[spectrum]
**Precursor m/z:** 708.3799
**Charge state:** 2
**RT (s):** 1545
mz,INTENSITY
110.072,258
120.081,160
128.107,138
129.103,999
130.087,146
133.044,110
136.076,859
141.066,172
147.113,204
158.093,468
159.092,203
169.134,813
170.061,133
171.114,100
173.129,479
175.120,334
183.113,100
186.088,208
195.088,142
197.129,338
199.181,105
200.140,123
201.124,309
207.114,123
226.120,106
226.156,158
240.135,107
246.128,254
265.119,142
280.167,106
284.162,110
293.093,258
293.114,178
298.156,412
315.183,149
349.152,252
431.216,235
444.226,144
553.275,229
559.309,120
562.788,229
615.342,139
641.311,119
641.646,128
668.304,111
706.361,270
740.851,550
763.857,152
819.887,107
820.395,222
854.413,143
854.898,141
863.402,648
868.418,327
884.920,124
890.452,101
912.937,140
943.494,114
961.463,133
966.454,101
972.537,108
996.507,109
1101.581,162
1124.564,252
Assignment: WKEGAATLKPSID 0.80; alternatively other 0.20
Assignments: 159.09 W immonium, 298.16 b2-NH3, 315.18 b2, 431.22 y4, 444.23 b3, 559.31 y5, 615.34 y12++, 972.54 y10, 1101.58 y11

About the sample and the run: The proteins were cleaved with trypsin. Instrument = Orbitrap Fusion Lumos; fragmentation = HCD.